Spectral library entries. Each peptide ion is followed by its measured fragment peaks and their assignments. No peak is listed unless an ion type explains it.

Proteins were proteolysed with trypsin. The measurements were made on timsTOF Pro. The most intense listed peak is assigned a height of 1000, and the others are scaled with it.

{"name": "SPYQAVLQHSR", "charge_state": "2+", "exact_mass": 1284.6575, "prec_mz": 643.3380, "msms": [[330.150, 145, "b3-H2O"], [399.208, 284, "y3"], [461.256, 156, "y8-NH3++"], [527.268, 615, "y4"], [547.249, 325, "b5"], [640.354, 261, "y5"], [739.426, 328, "y6"], [810.457, 1000, "y7"], [938.506, 496, "y8"], [1101.590, 155, "y9"], [1111.531, 152, "b10"]]}
P(correct): 0.99

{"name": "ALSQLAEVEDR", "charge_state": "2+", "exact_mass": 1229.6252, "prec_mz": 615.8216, "msms": [[383.192, 62, "b4-NH3"], [419.188, 193, "y3"], [471.246, 143, "y8-H2O++"], [513.301, 104, "b5"], [518.258, 247, "y4"], [523.760, 62, "y9++"], [647.303, 304, "y5"], [701.315, 58, "y6-NH3"], [718.337, 1000, "y6"], [831.419, 850, "y7"], [959.491, 128, "y8"], [1046.500, 255, "y9"]]}
P(correct): 0.99

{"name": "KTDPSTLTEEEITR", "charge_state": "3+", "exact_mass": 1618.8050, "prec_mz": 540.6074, "msms": [[276.164, 142, "y2"], [345.181, 543, "b3"], [389.253, 163, "y3"], [500.286, 178, "y4-H2O"], [511.250, 248, "b5-H2O"], [518.293, 751, "y4"], [534.615, 117, "p-H2O+++"], [612.306, 508, "b6-H2O"], [630.310, 1000, "b6"], [647.331, 810, "y5"], [725.386, 190, "b7-H2O"], [743.397, 348, "b7"], [758.366, 117, "y6-H2O"], [776.370, 879, "y6"], [844.435, 84, "b8"], [877.427, 855, "y7"], [955.468, 88, "b9-H2O"]]}
P(correct): 0.99

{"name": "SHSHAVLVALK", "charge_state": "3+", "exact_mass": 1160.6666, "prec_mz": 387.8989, "msms": [[207.088, 64, "b2-H2O"], [225.101, 317, "b2"], [284.197, 222, "internal AVL"], [294.117, 88, "b3-H2O"], [308.172, 80, "internal HAV"], [312.129, 282, "b3"], [331.236, 337, "y3"], [421.195, 450, "a4"], [421.252, 125, "internal HAVL"], [430.300, 166, "y4"], [431.177, 284, "b4-H2O"], [449.190, 541, "b4"], [520.224, 1000, "b5"], [543.376, 89, "y5"], [591.302, 307, "a6"], [619.291, 745, "b6"], [732.381, 384, "b7"]]}
P(correct): 0.99

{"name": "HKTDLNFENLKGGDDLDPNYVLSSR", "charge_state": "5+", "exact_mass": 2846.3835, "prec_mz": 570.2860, "msms": [[245.126, 57, "y2-NH3"], [332.159, 95, "y3-NH3"], [349.184, 190, "y3"], [349.194, 97, "b3-H2O"], [358.173, 89, "internal KGGD"], [391.164, 41, "internal NFE"], [445.244, 50, "y4-NH3"], [462.264, 1000, "y4"], [468.244, 89, "y8++"], [482.243, 61, "b4"], [561.332, 183, "y5"], [670.862, 55, "b11++"], [692.341, 51, "b6-NH3"], [699.360, 69, "b12++"], [709.369, 89, "b6"], [724.400, 172, "y6"], [776.378, 89, "b14-H2O++"], [838.442, 83, "y7"], [842.890, 217, "b15++"], [985.473, 147, "b8"], [1667.758, 151, "b15-NH3"]]}
P(correct): 0.99